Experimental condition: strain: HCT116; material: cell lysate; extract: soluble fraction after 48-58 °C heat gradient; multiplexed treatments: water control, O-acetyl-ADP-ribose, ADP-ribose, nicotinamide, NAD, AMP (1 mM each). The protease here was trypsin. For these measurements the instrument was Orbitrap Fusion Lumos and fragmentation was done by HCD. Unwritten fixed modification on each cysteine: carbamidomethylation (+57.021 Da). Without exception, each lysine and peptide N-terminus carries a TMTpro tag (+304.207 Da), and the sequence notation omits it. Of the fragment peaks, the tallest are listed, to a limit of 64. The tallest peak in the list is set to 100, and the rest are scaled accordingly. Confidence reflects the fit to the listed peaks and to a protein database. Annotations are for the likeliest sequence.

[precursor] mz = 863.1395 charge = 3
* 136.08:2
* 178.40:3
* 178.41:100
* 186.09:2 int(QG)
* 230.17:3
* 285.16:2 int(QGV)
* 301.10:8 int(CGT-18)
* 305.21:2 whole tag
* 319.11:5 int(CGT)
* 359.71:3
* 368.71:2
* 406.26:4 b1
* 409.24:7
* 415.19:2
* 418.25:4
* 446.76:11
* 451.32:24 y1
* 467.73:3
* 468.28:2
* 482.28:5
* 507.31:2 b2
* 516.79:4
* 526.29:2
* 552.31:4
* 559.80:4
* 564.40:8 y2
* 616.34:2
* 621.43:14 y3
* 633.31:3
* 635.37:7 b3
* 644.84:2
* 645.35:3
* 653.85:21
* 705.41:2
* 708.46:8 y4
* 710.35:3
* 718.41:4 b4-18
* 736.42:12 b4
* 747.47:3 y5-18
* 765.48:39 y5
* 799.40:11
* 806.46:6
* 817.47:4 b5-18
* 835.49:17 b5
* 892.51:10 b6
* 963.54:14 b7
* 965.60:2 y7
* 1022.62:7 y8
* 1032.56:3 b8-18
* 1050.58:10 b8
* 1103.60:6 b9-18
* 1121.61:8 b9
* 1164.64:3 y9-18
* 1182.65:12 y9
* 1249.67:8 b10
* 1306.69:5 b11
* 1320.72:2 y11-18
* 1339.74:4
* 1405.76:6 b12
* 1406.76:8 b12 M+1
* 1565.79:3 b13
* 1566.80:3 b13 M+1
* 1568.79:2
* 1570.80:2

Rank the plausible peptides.
TTQTVGASAQGVCGTVGSGIK
Confidence: confident

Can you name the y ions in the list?
y1, y2, y3, y4, y5, y7, y8 and y9.

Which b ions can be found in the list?
b1, b2, b3, b4, b5, b6, b7, b8, b9, b10, b11, b12 and b13.

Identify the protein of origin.
Desmocollin-2 (DSC2, Q02487), residues 757 to 777.